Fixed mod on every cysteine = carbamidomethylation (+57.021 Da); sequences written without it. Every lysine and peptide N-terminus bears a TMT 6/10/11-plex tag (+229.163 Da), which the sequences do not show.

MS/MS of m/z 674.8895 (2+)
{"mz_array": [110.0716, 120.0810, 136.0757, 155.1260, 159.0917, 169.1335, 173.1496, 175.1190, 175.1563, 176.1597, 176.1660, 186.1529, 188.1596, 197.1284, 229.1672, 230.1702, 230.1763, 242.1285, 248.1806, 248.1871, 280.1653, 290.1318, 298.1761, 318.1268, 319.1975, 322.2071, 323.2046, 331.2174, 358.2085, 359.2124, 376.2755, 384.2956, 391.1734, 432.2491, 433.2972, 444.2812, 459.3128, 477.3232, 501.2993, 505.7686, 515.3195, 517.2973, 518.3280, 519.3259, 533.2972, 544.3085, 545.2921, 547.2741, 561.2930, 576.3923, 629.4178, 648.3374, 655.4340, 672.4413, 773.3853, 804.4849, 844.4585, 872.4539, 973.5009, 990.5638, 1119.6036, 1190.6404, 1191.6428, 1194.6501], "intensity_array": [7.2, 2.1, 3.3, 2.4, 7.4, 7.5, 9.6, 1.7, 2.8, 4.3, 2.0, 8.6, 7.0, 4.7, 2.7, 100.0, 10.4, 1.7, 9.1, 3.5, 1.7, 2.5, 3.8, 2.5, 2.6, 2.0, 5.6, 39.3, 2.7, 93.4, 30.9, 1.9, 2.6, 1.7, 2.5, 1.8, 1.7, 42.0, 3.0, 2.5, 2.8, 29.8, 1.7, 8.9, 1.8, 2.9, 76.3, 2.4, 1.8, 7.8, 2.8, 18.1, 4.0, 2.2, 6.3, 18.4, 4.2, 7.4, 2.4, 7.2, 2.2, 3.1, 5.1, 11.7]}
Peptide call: EWMPVTK (95%)
Mods: only the fixed ones
Molecular formula: C57[13C]8H103N11[15N]2O15S
Precursor error: +1.3 ppm
Explained intensity: 77%
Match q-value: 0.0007
Precursor neutral mass: 1347.764 Da
Fragment ions: y1 +K = 376.2755; y2 +T = 477.3232; y3 +V = 576.3923; y5 +MP = 804.4849; y6 +W = 990.5638; b1 +E = 359.2124; b2 +W = 545.2921; b4 +MP = 773.3853; b5 +V = 872.4539; b6 +T = 973.5009; y2-H2O = 459.3128; y4-H2O = 655.4340; a1 = 331.2174; a2 = 517.2973; a3 = 648.3374; a5 = 844.4585; internal PV-CO = 169.1335; internal PV = 197.1284; internal PVT-H2O = 280.1653; internal WM-CO = 290.1318; internal PVT = 298.1761; internal WM = 318.1268; immonium W = 159.0917; cleaved tag = 230.1702

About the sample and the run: The sample under study is from Homo sapiens. The sample: run type: fraction series; material: cells; fraction: 6. Proteins were digested with trypsin. The fragmentation method was HCD, and the measurements were made on Q Exactive HF.